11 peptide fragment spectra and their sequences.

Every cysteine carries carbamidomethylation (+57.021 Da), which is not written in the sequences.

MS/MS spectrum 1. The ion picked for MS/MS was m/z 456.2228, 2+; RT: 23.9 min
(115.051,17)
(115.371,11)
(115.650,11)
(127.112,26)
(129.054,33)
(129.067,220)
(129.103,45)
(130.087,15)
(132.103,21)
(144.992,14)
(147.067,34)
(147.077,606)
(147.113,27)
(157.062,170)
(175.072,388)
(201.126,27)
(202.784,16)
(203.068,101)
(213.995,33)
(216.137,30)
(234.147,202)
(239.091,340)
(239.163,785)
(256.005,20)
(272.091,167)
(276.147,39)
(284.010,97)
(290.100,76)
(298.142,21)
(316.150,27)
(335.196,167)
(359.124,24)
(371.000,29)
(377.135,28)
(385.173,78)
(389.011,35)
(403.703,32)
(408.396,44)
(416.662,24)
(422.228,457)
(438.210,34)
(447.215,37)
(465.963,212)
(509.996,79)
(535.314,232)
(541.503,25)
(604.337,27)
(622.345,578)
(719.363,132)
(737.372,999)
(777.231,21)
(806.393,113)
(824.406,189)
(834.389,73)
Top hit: SSDSLSTSK
Probability: 99%
Theoretical neutral mass: 910.4244 Da | Observed mass: 910.431 Da
Identified fragments: 147.113 = y1, 234.147 = y2, 335.196 = y3, 422.228 = y4, 535.314 = y5, 622.345 = y6, 737.372 = y7, 824.406 = y8, 175.072 = b2, 290.100 = b3, 377.135 = b4, 129.103 = y1-H2O, 130.087 = y1-NH3, 216.137 = y2-H2O, 604.337 = y6-H2O, 719.363 = y7-H2O, 806.393 = y8-H2O, 403.703 = y8-H2O++, 157.062 = b2-H2O, 272.091 = b3-H2O, 359.124 = b4-H2O, 147.077 = a2, 447.215 = p-H2O++, 201.126 = internal SL, 203.068 = internal SD, 298.142 = internal DSL-H2O, 316.150 = internal DSL

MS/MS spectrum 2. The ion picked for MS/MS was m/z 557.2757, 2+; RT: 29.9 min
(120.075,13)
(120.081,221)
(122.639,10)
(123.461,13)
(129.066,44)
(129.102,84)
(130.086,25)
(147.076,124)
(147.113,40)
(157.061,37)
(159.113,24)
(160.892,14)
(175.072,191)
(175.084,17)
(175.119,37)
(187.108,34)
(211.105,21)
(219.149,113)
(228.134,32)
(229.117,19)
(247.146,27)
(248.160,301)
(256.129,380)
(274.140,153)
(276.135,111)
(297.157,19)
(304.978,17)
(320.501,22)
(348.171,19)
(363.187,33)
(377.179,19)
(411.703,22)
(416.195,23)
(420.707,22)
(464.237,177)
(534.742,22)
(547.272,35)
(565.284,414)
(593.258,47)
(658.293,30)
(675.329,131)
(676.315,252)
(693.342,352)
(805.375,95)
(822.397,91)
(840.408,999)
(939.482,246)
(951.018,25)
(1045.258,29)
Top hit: SSVFQTTDTK
Probability: 99%
Theoretical neutral mass: 1112.5350 Da | Observed mass: 1112.537 Da
Identified fragments: 147.113 = y1, 248.160 = y2, 363.187 = y3, 464.237 = y4, 565.284 = y5, 693.342 = y6, 840.408 = y7, 420.707 = y7++, 939.482 = y8, 175.072 = b2, 274.140 = b3, 129.102 = y1-H2O, 130.086 = y1-NH3, 547.272 = y5-H2O, 675.329 = y6-H2O, 676.315 = y6-NH3, 822.397 = y7-H2O, 411.703 = y7-H2O++, 157.061 = b2-H2O, 256.129 = b3-H2O, 147.076 = a2, 159.113 = internal SV-CO, 187.108 = internal SV, 219.149 = internal VF-CO, 247.146 = internal VF, 276.135 = internal FQ, 377.179 = internal FQT, 120.081 = imm. F

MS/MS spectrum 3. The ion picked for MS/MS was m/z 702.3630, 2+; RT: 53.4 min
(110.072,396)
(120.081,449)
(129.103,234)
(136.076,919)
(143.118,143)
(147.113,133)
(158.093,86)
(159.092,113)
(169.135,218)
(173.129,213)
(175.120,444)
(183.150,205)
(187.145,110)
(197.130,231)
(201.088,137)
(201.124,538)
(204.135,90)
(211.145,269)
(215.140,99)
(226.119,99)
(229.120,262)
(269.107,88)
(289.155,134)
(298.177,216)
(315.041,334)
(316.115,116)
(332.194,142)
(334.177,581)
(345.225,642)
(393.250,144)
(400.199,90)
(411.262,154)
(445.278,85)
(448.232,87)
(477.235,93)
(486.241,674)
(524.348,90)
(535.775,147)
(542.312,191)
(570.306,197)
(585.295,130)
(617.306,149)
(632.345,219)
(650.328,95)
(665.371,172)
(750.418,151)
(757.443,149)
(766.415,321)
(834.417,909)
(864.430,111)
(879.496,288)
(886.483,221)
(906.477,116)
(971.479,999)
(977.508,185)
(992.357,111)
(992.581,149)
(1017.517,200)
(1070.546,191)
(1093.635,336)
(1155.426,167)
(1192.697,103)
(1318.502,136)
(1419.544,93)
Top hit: GLYVHMATADGLR
Probability: 99%
Theoretical neutral mass: 1402.7027 Da | Observed mass: 1402.711 Da
Identified fragments: 175.120 = y1, 345.225 = y3, 632.345 = y6, 834.417 = y8, 971.479 = y9, 486.241 = y9++, 1070.546 = y10, 535.775 = y10++, 617.306 = y11++, 334.177 = b3, 570.306 = b5, 158.093 = y1-NH3, 477.235 = y9-H2O++, 143.118 = a2, 542.312 = a5, 269.107 = internal HM, 400.199 = internal YVH, 110.072 = imm. H, 136.076 = imm. Y

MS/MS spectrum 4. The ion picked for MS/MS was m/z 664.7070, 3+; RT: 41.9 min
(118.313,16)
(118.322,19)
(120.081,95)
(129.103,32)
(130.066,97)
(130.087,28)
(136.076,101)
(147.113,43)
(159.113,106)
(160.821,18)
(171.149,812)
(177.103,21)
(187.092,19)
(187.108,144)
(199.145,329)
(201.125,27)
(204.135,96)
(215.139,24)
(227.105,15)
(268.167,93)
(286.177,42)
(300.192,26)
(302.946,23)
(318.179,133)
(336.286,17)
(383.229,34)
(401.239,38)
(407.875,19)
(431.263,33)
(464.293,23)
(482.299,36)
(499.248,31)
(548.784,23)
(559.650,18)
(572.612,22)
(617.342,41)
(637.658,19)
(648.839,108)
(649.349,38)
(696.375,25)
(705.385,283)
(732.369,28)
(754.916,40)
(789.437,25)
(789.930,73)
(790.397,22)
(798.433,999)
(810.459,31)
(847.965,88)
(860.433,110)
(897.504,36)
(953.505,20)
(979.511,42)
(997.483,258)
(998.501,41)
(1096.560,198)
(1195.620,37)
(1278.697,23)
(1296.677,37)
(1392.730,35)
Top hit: (+42.01)-RVVSVLTVVHQDWLNGK
Probability: 99%
Theoretical neutral mass: 1991.0952 Da | Observed mass: 1991.099 Da
Identified fragments: 147.113 = y1, 204.135 = y2, 318.179 = y3, 431.263 = y4, 617.342 = y5, 732.369 = y6, 860.433 = y7, 997.483 = y8, 499.248 = y8++, 1096.560 = y9, 548.784 = y9++, 1195.620 = y10, 1296.677 = y11, 648.839 = y11++, 705.385 = y12++, 754.916 = y13++, 798.433 = y14++, 847.965 = y15++, 897.504 = y16++, 129.103 = y1-H2O, 130.087 = y1-NH3, 187.108 = y2-NH3, 1392.730 = y12-NH3, 696.375 = y12-H2O++, 789.437 = y14-H2O++, 789.930 = y14-NH3++, 171.149 = internal VV-CO, 199.145 = internal VV, 201.125 = internal TV, 215.139 = internal LT, 268.167 = internal VVS-H2O, 286.177 = internal VVS, 300.192 = internal SVL, 401.239 = internal SVLT

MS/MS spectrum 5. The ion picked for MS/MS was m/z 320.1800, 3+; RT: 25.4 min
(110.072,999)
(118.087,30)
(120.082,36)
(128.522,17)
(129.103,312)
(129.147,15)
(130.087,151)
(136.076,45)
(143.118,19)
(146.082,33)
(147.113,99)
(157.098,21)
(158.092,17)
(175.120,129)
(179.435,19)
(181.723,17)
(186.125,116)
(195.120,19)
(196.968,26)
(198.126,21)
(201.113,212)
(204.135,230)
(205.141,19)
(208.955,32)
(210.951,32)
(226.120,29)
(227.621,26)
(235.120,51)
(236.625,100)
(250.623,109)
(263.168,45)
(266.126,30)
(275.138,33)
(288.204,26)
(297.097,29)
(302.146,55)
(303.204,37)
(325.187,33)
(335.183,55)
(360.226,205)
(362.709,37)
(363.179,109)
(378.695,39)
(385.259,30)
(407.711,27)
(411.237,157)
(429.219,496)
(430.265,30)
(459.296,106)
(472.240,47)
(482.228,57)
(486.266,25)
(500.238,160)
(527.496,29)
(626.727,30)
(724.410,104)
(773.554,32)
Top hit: HPGAHVGVGK
Probability: 99%
Theoretical neutral mass: 957.5144 Da | Observed mass: 957.518 Da
Identified fragments: 147.113 = y1, 204.135 = y2, 303.204 = y3, 360.226 = y4, 459.296 = y5, 724.410 = y8, 362.709 = y8++, 411.237 = y9++, 235.120 = b2, 363.179 = b4, 500.238 = b5, 250.623 = b5++, 129.103 = y1-H2O, 130.087 = y1-NH3, 186.125 = y2-H2O, 482.228 = b5-H2O, 335.183 = a4, 472.240 = a5, 157.098 = internal VG, 226.120 = internal PGA, 266.126 = internal GAH, 110.072 = imm. H, 205.141 = y2 isotope

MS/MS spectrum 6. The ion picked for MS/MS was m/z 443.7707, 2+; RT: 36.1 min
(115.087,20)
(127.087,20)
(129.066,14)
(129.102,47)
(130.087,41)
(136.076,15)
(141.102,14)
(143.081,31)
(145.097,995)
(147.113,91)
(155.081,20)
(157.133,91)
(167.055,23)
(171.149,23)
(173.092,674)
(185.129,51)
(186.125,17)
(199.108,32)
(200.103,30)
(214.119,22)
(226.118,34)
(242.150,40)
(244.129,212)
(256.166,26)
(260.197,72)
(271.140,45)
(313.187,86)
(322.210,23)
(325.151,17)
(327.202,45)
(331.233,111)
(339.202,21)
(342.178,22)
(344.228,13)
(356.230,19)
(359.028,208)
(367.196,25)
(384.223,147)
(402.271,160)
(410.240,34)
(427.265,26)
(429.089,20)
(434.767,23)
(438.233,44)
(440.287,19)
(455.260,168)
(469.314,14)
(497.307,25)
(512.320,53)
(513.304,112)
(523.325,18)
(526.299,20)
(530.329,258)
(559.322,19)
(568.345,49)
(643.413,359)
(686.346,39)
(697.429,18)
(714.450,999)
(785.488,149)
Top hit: TAALQAALK
Probability: 99%
Theoretical neutral mass: 885.5284 Da | Observed mass: 885.527 Da
Identified fragments: 147.113 = y1, 260.197 = y2, 331.233 = y3, 402.271 = y4, 530.329 = y5, 643.413 = y6, 322.210 = y6++, 714.450 = y7, 785.488 = y8, 173.092 = b2, 244.129 = b3, 129.102 = y1-H2O, 130.087 = y1-NH3, 513.304 = y5-NH3, 697.429 = y7-NH3, 155.081 = b2-H2O, 226.118 = b3-H2O, 339.202 = b4-H2O, 145.097 = a2, 434.767 = p-H2O++, 115.087 = internal AA-CO, 143.081 = internal AA, 157.133 = internal AL-CO, 185.129 = internal AL, 200.103 = internal QA, 242.150 = internal LQ, 256.166 = internal AAL, 271.140 = internal QAA, 313.187 = internal ALQ, 384.223 = internal AALQ

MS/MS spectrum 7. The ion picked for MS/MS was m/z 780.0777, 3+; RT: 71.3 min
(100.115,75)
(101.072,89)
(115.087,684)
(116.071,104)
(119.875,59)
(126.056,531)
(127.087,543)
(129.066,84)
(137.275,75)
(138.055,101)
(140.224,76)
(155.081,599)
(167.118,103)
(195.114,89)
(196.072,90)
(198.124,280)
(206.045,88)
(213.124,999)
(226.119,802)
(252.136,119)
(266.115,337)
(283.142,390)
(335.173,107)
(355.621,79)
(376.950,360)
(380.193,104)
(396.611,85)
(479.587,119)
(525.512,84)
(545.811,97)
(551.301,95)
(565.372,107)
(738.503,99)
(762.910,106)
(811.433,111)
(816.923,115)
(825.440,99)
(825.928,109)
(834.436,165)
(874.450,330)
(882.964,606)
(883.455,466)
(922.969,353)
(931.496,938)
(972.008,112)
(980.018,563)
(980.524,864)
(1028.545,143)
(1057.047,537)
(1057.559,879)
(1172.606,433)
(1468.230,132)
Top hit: PQGPPPPPQGGRPPRPAQGQQPP
Probability: 90%
Theoretical neutral mass: 2337.2090 Da | Observed mass: 2337.211 Da
Identified fragments: 116.071 = y1, 213.124 = y2, 1172.606 = y11, 834.436 = y16++, 882.964 = y17++, 931.496 = y18++, 980.018 = y19++, 1028.545 = y20++, 1057.047 = y21++, 226.119 = b2, 283.142 = b3, 380.193 = b4, 195.114 = y2-H2O, 825.928 = y16-NH3++, 874.450 = y17-NH3++, 922.969 = y18-NH3++, 266.115 = b3-NH3, 198.124 = a2, 127.087 = internal GP-CO, 155.081 = internal GP, 252.136 = internal GPP, 101.072 = imm. Q, 980.524 = y19++ isotope

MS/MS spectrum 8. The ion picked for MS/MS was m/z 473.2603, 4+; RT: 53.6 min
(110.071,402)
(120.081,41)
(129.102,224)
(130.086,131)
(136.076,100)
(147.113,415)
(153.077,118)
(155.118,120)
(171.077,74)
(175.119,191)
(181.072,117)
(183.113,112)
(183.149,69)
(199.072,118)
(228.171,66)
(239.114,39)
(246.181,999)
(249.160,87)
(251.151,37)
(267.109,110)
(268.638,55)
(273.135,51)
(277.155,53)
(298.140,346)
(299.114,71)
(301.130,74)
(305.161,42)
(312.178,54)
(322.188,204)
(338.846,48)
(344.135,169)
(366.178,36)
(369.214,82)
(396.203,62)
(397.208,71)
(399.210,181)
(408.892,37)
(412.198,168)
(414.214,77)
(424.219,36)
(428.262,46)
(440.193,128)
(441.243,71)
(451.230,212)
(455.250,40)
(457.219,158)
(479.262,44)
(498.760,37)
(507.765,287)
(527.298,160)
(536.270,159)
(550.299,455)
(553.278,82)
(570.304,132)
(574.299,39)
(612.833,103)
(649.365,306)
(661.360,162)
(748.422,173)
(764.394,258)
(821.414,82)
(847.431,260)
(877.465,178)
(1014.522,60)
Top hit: (+42.01)-HYLLPPIHEVIHSHR
Probability: 99%
Theoretical neutral mass: 1889.0060 Da | Observed mass: 1889.012 Da
Identified fragments: 175.119 = y1, 312.178 = y2, 399.210 = y3, 536.270 = y4, 268.638 = y4++, 748.422 = y6, 877.465 = y7, 1014.522 = y8, 507.765 = y8++, 338.846 = y8+++, 612.833 = y10++, 408.892 = y10+++, 661.360 = y11++, 441.243 = y11+++, 498.760 = y8-H2O++, 366.178 = internal HEV, 479.262 = internal IHEV, 574.299 = internal PPIHE, 110.071 = imm. H, 136.076 = imm. Y

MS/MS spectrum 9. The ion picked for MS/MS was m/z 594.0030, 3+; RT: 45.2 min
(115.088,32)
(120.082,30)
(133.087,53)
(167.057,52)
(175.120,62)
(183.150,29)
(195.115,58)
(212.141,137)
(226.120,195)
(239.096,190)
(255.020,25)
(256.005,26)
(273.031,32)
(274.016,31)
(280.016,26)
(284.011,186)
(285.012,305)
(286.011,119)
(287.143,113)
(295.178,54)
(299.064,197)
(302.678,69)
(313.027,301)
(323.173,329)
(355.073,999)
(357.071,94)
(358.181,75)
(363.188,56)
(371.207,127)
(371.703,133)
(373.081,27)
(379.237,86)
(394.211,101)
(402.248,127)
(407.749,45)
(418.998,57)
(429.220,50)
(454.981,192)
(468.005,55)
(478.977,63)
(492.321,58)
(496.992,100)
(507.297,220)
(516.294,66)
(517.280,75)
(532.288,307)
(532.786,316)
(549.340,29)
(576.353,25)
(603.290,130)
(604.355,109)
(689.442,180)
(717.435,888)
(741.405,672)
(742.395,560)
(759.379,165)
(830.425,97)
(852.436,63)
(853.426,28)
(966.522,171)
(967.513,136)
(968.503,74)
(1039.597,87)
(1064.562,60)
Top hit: LPGAPAPLPPQPQNGLGR
Probability: 90%
Theoretical neutral mass: 1778.9792 Da | Observed mass: 1778.987 Da
Identified fragments: 175.120 = y1, 402.248 = y4, 516.294 = y5, 741.405 = y7, 371.207 = y7++, 966.522 = y9, 532.288 = y10++, 507.297 = b6, 604.355 = b7, 717.435 = b8, 1039.597 = b11, 852.436 = y8-NH3, 183.150 = a2, 576.353 = a7, 689.442 = a8, 226.120 = internal PGA, 323.173 = internal PPQ, 379.237 = internal PAPL, 394.211 = internal PGAPA, 532.786 = y10++ isotope

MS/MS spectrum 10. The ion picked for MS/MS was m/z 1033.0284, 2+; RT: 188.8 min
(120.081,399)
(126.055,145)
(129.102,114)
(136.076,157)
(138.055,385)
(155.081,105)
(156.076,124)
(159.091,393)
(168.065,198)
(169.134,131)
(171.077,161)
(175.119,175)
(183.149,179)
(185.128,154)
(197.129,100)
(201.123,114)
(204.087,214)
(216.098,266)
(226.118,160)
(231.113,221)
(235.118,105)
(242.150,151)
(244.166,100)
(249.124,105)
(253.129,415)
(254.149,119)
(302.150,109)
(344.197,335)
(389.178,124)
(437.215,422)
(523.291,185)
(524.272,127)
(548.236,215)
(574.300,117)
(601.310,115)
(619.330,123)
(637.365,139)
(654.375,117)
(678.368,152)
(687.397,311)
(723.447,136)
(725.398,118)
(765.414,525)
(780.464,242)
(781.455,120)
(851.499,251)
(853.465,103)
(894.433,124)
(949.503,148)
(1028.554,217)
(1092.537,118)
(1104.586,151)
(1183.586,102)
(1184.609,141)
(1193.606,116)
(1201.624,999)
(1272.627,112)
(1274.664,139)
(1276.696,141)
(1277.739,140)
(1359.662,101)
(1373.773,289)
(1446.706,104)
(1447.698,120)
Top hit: FTLWASSAPPLSELQPSPH
Probability: 99%
Theoretical neutral mass: 2064.0316 Da | Observed mass: 2064.042 Da
Identified fragments: 156.076 = y1, 253.129 = y2, 437.215 = y4, 678.368 = y6, 894.433 = y8, 1104.586 = y10, 1201.624 = y11, 601.310 = y11++, 1446.706 = y14, 249.124 = b2, 619.330 = b5, 235.118 = y2-H2O, 548.236 = y5-NH3, 1184.609 = y11-NH3, 231.113 = b2-H2O, 344.197 = b3-H2O, 524.272 = internal PPLSE, 120.081 = imm. F, 159.091 = imm. W, 1447.698 = y14 isotope

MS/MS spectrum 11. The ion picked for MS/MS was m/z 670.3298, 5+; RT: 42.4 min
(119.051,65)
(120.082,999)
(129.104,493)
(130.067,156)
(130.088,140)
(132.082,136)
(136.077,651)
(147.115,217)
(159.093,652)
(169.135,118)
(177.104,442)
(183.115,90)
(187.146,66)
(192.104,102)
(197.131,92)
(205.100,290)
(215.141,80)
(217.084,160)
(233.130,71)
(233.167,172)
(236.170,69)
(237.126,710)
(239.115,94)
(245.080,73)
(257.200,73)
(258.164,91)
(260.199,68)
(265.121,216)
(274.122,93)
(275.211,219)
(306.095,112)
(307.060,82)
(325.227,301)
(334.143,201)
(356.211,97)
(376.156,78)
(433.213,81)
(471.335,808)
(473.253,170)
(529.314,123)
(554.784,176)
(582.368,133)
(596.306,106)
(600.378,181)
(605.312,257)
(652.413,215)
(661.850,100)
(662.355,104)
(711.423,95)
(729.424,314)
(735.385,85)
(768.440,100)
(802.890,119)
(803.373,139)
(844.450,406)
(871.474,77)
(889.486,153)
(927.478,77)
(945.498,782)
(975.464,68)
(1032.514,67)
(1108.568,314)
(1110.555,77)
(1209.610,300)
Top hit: (+43.01)-ELPMDTKTNERRGFCFITYTDEEPVKK
Probability: 90%
Theoretical neutral mass: 3346.5962 Da | Observed mass: 3346.613 Da
Identified fragments: 147.115 = y1, 275.211 = y2, 471.335 = y4, 236.170 = y4++, 600.378 = y5, 729.424 = y6, 844.450 = y7, 945.498 = y8, 473.253 = y8++, 1108.568 = y9, 554.784 = y9++, 1209.610 = y10, 605.312 = y10++, 661.850 = y11++, 735.385 = y12++, 129.104 = y1-H2O, 130.088 = y1-NH3, 257.200 = y2-H2O, 582.368 = y5-H2O, 356.211 = y6-H2O++, 927.478 = y8-H2O, 596.306 = y10-H2O++, 169.135 = internal PV-CO, 177.104 = internal GF-CO, 187.146 = internal IT-CO, 197.131 = internal PV, 205.100 = internal GF, 215.141 = internal IT, 217.084 = internal DT, 237.126 = internal TY-CO, 245.080 = internal DE, 265.121 = internal TY, 325.227 = internal PVK, 120.082 = imm. F, 136.077 = imm. Y, 662.355 = y11++ isotope

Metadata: The sample originates from Homo sapiens. MS/MS fragmentation: HCD.